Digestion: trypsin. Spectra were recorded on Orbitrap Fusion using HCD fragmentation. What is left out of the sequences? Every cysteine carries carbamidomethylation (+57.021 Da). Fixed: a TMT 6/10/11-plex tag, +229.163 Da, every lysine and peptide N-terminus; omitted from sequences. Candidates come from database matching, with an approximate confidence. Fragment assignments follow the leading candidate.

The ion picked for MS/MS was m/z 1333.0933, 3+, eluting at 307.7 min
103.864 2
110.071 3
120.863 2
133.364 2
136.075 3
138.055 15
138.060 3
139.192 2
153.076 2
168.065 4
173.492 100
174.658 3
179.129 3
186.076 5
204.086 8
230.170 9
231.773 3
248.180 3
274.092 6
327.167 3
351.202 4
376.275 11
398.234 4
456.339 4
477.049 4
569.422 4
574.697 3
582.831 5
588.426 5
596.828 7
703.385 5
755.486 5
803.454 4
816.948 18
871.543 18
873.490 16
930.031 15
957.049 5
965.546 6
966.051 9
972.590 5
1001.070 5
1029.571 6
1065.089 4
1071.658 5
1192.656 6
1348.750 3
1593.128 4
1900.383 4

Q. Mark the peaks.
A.
| m/z | ion |
|---|---|
| 376.275 | y1 |
| 588.426 | y3 |
| 871.543 | y6 |
| 972.590 | y7 |
| 1071.658 | y8 |
| 456.339 | b2 |
| 569.422 | b3 |
| 755.486 | b5 |
| 1192.656 | b9 |
| 596.828 | b9^2+ |
| 1348.750 | b11 |
| 703.385 | b12^2+ |
| 816.948 | b14^2+ |
| 873.490 | b15^2+ |
| 930.031 | b16^2+ |
| 965.546 | b17^2+ |
| 1001.070 | b18^2+ |
| 1029.571 | b19^2+ |
| 1065.089 | b20^2+ |
| 327.167 | int. PAAS |
| 110.071 | H immonium |
| 230.170 | tag ion |
| 966.051 | b17^2+ iso1 |

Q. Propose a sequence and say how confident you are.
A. LLLADENGHVGGLNLLAAGAMAGVPAASLVTPADVIK
Assignment confidence: near certain

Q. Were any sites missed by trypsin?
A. None.

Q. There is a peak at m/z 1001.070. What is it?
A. At m/z 1001.070: b18^2+, corresponding to the first 18 residues (LLLADENGHVGGLNLLAA), charge 2+.

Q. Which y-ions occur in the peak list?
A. y1, y3, y6, y7 and y8.